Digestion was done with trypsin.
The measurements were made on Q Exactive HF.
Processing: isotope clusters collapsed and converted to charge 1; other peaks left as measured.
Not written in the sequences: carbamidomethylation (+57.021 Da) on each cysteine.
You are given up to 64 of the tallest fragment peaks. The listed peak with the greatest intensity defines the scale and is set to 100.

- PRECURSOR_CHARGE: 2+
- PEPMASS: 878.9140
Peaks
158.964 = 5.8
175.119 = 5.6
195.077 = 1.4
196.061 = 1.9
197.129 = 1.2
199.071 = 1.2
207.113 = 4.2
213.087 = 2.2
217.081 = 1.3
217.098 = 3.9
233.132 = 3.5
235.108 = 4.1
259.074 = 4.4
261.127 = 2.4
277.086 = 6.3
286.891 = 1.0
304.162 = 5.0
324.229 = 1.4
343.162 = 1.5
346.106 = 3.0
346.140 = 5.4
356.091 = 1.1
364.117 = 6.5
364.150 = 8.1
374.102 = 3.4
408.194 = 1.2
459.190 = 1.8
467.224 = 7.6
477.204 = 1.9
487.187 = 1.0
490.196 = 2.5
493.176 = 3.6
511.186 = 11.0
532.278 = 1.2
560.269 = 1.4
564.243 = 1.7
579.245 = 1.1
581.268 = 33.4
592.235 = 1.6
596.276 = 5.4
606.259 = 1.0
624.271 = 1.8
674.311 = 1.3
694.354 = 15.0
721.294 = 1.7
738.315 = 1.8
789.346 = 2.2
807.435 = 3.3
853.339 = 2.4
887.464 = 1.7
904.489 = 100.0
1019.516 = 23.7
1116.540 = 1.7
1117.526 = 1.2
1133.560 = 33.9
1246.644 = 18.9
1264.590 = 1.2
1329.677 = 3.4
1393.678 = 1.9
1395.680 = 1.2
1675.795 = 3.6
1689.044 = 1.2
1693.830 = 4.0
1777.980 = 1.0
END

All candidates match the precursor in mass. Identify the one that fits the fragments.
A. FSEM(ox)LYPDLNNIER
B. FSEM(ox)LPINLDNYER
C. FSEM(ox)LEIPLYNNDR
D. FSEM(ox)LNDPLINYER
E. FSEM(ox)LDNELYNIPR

D, sequence FSEM(ox)LNDPLINYER. Series b and y, matched ions: 9 for A, 11 for B, 8 for C, 17 for D and 10 for E.

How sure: firm
Explained peaks:
ion	m/z
y1	175.12
y2	304.16
y3	467.22
y4	581.27
y5	694.35
y6	807.44
y7	904.49
y8	1019.52
y9	1133.56
y10	1246.64
y11	1393.68
b2	235.11
b3	364.15
b4	511.19
b5	624.27
b6	738.32
b7	853.34
y4-NH3	564.24
y7-NH3	887.46
y9-NH3	1116.54
y11-CH4SO	1329.68
b2-H2O	217.10
b3-H2O	346.14
b4-H2O	493.18
b5-CH4SO	560.27
b5-H2O	606.26
b6-CH4SO	674.31
b7-CH4SO	789.35
a2	207.11
a5	596.28
internal SE-H2O	199.07
internal DP	213.09
internal SE	217.08
internal M(ox)L-CO	233.13
internal EM(ox)-H2O	259.07
internal M(ox)L	261.13
internal EM(ox)	277.09
internal PLI	324.23
internal LND	343.16
internal SEM(ox)-H2O	346.11
internal SEM(ox)	364.12
internal SEM(ox)L	477.20
internal M(ox)LND	490.20